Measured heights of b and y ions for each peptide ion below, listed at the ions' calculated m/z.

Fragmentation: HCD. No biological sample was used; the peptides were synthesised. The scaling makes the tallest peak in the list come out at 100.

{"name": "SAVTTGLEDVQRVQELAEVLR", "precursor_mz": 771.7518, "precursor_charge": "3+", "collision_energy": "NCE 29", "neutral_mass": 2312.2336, "peaks": [[927.51, 100, "y16(2+)"], [1028.56, 89, "y18(2+)"], [258.14, 81, "b3"], [978.03, 75, "y17(2+)"], [159.08, 70, "b2"], [842.45, 63, "y14(2+)"], [359.19, 45, "b4"], [175.12, 40, "y1"], [899.00, 34, "y15(2+)"], [777.93, 33, "y13(2+)"], [720.42, 22, "y12(2+)"], [957.54, 19, "y8"], [670.89, 16, "y11(2+)"], [973.48, 11, "b10"], [606.86, 11, "y10(2+)"], [700.44, 10, "y6"], [587.35, 9, "y5"], [294.18, 8, "y5(2+)"], [517.26, 8, "b6"], [629.33, 7, "b12(2+)"], [460.24, 6, "b5"], [288.20, 6, "y2"]]}

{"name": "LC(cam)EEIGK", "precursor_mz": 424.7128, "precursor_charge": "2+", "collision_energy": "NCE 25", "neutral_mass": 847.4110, "peaks": [[735.33, 100, "y6"], [575.30, 72, "y5"], [274.12, 25, "b2"], [368.17, 15, "y6(2+)"], [204.13, 14, "y2"], [317.22, 10, "y3"], [532.21, 9, "b4"], [446.26, 8, "y4"], [147.11, 4, "y1"], [403.16, 3, "b3"], [645.29, 1, "b5"], [702.31, 1, "b6"]]}

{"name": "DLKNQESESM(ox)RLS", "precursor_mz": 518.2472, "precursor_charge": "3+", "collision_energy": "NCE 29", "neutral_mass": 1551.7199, "peaks": [[609.30, 100, "y5"], [662.81, 58, "y11(2+)"], [825.38, 53, "y7"], [738.35, 44, "y6"], [229.12, 38, "b2"], [599.31, 36, "b5"], [522.27, 22, "y4"], [728.36, 19, "b6"], [305.15, 19, "y5(2+)"], [364.68, 18, "b6(2+)"], [106.05, 14, "y1"], [375.24, 12, "y3"], [471.26, 9, "b4"], [408.20, 9, "b7(2+)"], [300.16, 8, "b5(2+)"], [667.80, 8, "b11(2+)"], [413.19, 7, "y7(2+)"], [815.39, 6, "b7"], [724.35, 5, "b12(2+)"], [357.21, 4, "b3"], [954.42, 4, "y8"], [219.13, 3, "y2"], [369.68, 3, "y6(2+)"], [944.43, 3, "b8"], [472.72, 2, "b8(2+)"], [719.35, 1, "y12(2+)"], [1082.48, 1, "y9"], [1196.52, 1, "y10"], [516.24, 1, "b9(2+)"], [261.64, 1, "y4(2+)"]]}

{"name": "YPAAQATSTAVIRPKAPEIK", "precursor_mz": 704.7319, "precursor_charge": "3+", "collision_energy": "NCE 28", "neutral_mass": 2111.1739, "peaks": [[926.54, 100, "y18(2+)"], [855.50, 78, "y16(2+)"], [891.02, 69, "y17(2+)"], [791.47, 66, "y15(2+)"], [755.95, 44, "y14(2+)"], [260.20, 43, "y2"], [261.12, 33, "b2"], [332.16, 32, "b3"], [403.20, 28, "b4"], [147.11, 18, "y1"], [531.26, 15, "b5"], [983.54, 13, "b19(2+)"], [782.48, 9, "y7"], [975.06, 8, "y19(2+)"], [813.95, 7, "b16(2+)"]]}

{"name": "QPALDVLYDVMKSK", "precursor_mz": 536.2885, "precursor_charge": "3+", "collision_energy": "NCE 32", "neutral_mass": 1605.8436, "peaks": [[870.44, 100, "y7"], [707.38, 80, "y6"], [493.28, 40, "y4"], [983.52, 35, "y8"], [592.35, 33, "y5"], [599.31, 28, "y10(2+)"], [492.27, 28, "y8(2+)"], [435.72, 27, "y7(2+)"], [691.37, 23, "y12(2+)"], [362.24, 17, "y3"], [234.14, 16, "y2"], [541.80, 15, "y9(2+)"], [655.85, 13, "y11(2+)"], [147.11, 12, "y1"], [624.34, 11, "b6"], [1197.62, 5, "y10"], [354.19, 3, "y6(2+)"], [296.68, 3, "y5(2+)"], [525.27, 2, "b5"], [737.42, 2, "b7"], [1082.59, 2, "y9"]]}

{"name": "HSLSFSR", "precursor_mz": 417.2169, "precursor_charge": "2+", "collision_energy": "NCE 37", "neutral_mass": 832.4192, "peaks": [[696.37, 100, "y6"], [175.12, 42, "y1"], [225.10, 37, "b2"], [609.34, 37, "y5"], [496.25, 24, "y4"], [262.15, 7, "y2"], [409.22, 7, "y3"], [425.21, 1, "b4"]]}

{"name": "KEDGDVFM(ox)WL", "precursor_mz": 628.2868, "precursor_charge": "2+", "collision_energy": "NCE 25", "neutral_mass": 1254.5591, "peaks": [[938.39, 100, "b8"], [318.18, 69, "y2"], [791.36, 34, "b7"], [469.70, 33, "b8(2+)"], [644.29, 29, "b6"], [562.74, 29, "b9(2+)"], [132.10, 20, "y1"], [1124.47, 19, "b9"], [465.22, 18, "y3"], [612.29, 10, "y4"], [545.22, 8, "b5"], [396.18, 6, "b7(2+)"], [373.17, 3, "b3"], [258.14, 2, "b2"], [711.35, 1, "y5"]]}

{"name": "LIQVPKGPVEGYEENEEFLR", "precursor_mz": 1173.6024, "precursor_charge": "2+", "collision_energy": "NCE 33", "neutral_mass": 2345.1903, "peaks": [[946.95, 100, "y16(2+)"], [355.23, 91, "b3"], [1285.57, 20, "y10"], [227.18, 16, "b2"], [996.49, 16, "y17(2+)"], [1667.75, 16, "y14"], [1892.90, 12, "y16"], [454.30, 11, "b4"], [1610.73, 9, "y13"], [807.40, 9, "y6"], [1414.61, 6, "y11"], [175.12, 5, "y1"], [898.43, 5, "y15(2+)"], [834.38, 4, "y14(2+)"], [936.44, 4, "y7"]]}

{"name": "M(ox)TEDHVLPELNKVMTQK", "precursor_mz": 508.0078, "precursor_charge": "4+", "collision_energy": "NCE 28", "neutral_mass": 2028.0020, "peaks": [[594.31, 100, "y15(3+)"], [594.33, 100, "y10(2+)"], [396.55, 24, "y10(3+)"], [507.26, 16, "y4"], [147.11, 16, "y1"], [606.33, 15, "y5"], [650.87, 14, "y11(2+)"], [628.00, 13, "y16(3+)"], [630.22, 10, "b5"], [481.28, 8, "y8(2+)"], [376.22, 6, "y3"], [545.80, 5, "y9(2+)"], [551.30, 5, "y14(3+)"], [842.37, 5, "b7"], [734.42, 5, "y6"], [729.29, 5, "b6"], [700.40, 3, "y12(2+)"], [512.96, 3, "y13(3+)"], [365.15, 3, "b6(2+)"], [275.17, 2, "y2"], [848.47, 2, "y7"], [367.72, 2, "y6(2+)"], [434.25, 2, "y11(3+)"], [315.61, 2, "b5(2+)"], [493.16, 2, "b4"], [424.74, 2, "y7(2+)"], [249.09, 2, "b2"], [421.69, 2, "b7(2+)"], [534.74, 2, "b9(2+)"], [303.67, 1, "y5(2+)"]]}

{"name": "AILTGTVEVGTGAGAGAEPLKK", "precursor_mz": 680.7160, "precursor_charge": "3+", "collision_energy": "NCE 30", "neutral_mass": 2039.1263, "peaks": [[871.97, 100, "y19(2+)"], [185.13, 95, "b2"], [821.44, 73, "y18(2+)"], [928.51, 50, "y20(2+)"], [1156.63, 43, "y13"], [485.34, 32, "y4"], [870.50, 30, "y9"], [692.88, 22, "y15(2+)"], [298.21, 19, "b3"], [998.56, 18, "y11"], [628.35, 17, "y14(2+)"], [792.93, 17, "y17(2+)"], [578.82, 14, "y13(2+)"], [399.26, 13, "b4"], [813.48, 12, "y8"], [1255.70, 12, "y14"], [1099.60, 11, "b12"], [1099.61, 11, "y12"], [147.11, 9, "y1"], [941.53, 8, "b10"], [941.54, 8, "y10"], [435.76, 8, "y9(2+)"], [1384.74, 8, "y15"], [275.21, 7, "y2"], [371.73, 5, "y7(2+)"], [614.39, 3, "y5"], [407.25, 3, "y8(2+)"], [471.27, 3, "y10(2+)"], [499.79, 3, "y11(2+)"], [785.44, 3, "b8"], [550.31, 2, "y12(2+)"], [557.33, 2, "b6"]]}